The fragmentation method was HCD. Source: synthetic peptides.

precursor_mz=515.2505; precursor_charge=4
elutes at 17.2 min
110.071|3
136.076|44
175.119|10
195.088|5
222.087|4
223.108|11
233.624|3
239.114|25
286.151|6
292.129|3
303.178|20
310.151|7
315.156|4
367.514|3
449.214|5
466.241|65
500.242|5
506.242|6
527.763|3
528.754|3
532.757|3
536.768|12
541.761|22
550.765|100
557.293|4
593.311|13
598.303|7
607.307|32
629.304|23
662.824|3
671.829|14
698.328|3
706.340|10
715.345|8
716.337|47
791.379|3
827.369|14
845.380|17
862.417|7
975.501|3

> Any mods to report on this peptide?
Nope.

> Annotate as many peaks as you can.
mz,ion
110.071,imm. H
136.076,imm. Y
175.119,y1
233.624,y3++
239.114,b2
286.151,y2-NH3
292.129,int YQ
303.178,y2
310.151,b3
315.156,y4++
367.514,b10+++
449.214,y3-NH3
466.241,y3
506.242,b9-H2O++
541.761,b10-H2O++
550.765,b10++
557.293,b5-H2O
598.303,b11-H2O++
607.307,b11++
629.304,y4
662.824,b12-H2O++
671.829,b12++
698.328,y5-H2O
706.340,b13-H2O++
715.345,b13++
716.337,y5
827.369,y6-H2O
845.380,y6

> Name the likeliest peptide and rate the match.
THAKHHTSEAIESYYQR (confidence 0.99)

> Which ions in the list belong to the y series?
y1, y2, y3, y4, y5 and y6.

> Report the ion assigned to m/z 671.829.
Peak at m/z 671.829, assigned b12++: the first 12 residues (THAKHHTSEAIE), charge 2+.

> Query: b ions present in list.
b2, b3, b10, b11, b12 and b13.